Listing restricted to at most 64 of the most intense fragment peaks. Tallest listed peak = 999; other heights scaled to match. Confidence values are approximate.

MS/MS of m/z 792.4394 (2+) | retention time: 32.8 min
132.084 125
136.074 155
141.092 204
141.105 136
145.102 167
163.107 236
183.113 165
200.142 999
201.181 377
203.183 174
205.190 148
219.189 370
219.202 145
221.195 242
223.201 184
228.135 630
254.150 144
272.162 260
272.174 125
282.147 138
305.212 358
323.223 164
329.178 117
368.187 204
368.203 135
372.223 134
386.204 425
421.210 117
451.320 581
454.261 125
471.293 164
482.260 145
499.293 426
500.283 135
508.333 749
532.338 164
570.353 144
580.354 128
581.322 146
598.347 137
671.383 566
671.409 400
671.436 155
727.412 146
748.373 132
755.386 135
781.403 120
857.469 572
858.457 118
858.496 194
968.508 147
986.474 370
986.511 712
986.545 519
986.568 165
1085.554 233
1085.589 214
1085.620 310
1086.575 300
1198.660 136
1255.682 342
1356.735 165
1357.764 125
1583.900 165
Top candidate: NITGLVEWYGK(itraq8)
Posterior probability: 0.99
Mods: an iTRAQ 8-plex tag on K11 | Chemical formula: C67[13C]7H114N17[15N]O20 | Mass error: -1.2 ppm | Share of listed intensity explained: 50% | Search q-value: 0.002 | Precursor neutral mass: 1582.864 Da
Interpreted peaks: 451.32 is y1 | 508.33 is y2 | 671.41 is y3 | 857.47 is y4 | 986.51 is y5 | 1085.59 is y6 | 1198.66 is y7 | 1255.68 is y8 | 1356.74 is y9 | 228.14 is b2 | 329.18 is b3 | 386.20 is b4 | 499.29 is b5 | 598.35 is b6 | 727.41 is b7 | 968.51 is y5-H2O | 368.19 is b4-H2O | 482.26 is b5-NH3 | 580.35 is b6-H2O | 581.32 is b6-NH3 | 200.14 is a2 | 570.35 is a6 | 136.07 is imm. Y | 305.21 is cleaved tag

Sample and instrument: The analysed material came from Arachis hypogaea. Sample conditions: run type: fraction series; material: shell; extract: high-pH reversed-phase peptide fraction; itraq channels: mixed treatment conditions. Cleavage enzyme: trypsin. The spectra were recorded on TripleTOF 5600.